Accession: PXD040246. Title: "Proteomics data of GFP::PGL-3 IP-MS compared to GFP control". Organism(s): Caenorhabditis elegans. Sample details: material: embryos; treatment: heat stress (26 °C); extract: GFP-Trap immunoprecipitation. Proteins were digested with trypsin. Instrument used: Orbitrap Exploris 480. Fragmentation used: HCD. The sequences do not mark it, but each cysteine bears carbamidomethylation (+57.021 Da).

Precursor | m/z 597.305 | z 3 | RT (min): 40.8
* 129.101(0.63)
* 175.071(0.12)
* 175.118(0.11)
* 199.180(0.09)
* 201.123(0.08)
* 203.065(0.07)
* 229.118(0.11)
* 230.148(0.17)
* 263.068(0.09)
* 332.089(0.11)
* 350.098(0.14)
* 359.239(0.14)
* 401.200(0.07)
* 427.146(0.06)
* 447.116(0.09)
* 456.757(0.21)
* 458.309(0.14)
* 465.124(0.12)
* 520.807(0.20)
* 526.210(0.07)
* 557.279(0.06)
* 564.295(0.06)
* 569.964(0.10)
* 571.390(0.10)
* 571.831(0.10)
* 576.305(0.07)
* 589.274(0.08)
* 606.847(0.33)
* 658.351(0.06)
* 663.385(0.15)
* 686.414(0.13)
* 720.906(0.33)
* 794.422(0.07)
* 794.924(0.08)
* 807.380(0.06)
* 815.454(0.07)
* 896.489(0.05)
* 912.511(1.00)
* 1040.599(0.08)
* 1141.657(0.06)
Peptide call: DSM(ox)DLATKPEDLVALR, firm
Chemical formula: C75H128N20O28S
Monoisotopic mass: 1788.8928 Da
Share of listed intensity explained: 75%
Backbone bonds with an ion: 13 of 15
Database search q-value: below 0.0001
Protein match: PRotein arginine MethylTransferase (prmt-9, O02325)
Position in protein: 112-127
Species: Caenorhabditis elegans
Neutral mass: 1788.893 Da
Peaks accounted for: 175.071 (a2), 175.118 (y1), 201.123 (internal DL-CO), 203.065 (b2), 229.118 (internal DL), 230.148 (internal TK), 263.068 (internal M(ox)D), 332.089 (b3-H2O), 350.098 (b3), 359.239 (y3), 401.200 (internal DLAT), 447.116 (b4-H2O), 456.757 (y8++), 458.309 (y4), 465.124 (b4), 520.807 (y9++), 571.390 (y5), 606.847 (y11++), 663.385 (y12++), 686.414 (y6), 720.906 (y13++), 794.422 (y14++), 794.924 (y14++ isotope), 815.454 (y7), 912.511 (y8), 1040.599 (y9), 1141.657 (y10)